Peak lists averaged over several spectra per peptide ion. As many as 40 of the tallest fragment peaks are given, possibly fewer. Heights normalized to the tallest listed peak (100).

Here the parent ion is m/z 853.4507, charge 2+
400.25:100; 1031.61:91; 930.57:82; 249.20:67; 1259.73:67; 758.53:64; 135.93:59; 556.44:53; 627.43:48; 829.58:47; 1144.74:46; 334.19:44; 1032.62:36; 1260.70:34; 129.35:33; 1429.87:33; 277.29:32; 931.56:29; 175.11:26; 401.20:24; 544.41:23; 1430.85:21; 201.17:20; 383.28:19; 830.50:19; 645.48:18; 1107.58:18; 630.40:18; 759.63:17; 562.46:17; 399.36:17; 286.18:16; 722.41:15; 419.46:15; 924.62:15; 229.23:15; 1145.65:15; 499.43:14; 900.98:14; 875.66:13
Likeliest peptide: YLGLDLTTAMAGVPAGR
ID confidence: 99%
Modified residues: none
Formula: C75H124N20O23S
Bond coverage: 13 of 16
Assigned peaks: [(175.11, "y(1) +R"), (400.25, "y(4) +PAG"), (499.43, "y(5) +V"), (556.44, "y(6) +G"), (627.43, "y(7) +A"), (758.53, "y(8) +M"), (829.58, "y(9) +A"), (930.57, "y(10) +T"), (1031.61, "y(11) +T"), (1144.74, "y(12) +L"), (1259.73, "y(13) +D"), (630.40, "y(13)²⁺"), (1429.87, "y(15) +GL"), (277.29, "b(2) +YL"), (334.19, "b(3) +G"), (562.46, "b(5) +LD"), (286.18, "y(3)-NH3"), (383.28, "y(4)-NH3"), (544.41, "b(5)-H2O"), (249.20, "a(2)"), (419.46, "a(4)"), (401.20, "y(4) M+1"), (759.63, "y(8) M+1"), (830.50, "y(9) M+1"), (931.56, "y(10) M+1"), (1032.62, "y(11) M+1"), (1145.65, "y(12) M+1"), (1260.70, "y(13) M+1"), (1430.85, "y(15) M+1")]

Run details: Biological source: Zea mays. Fragmentation method: HCD. Fragment masses are of low resolution, good to about 0.5 m/z.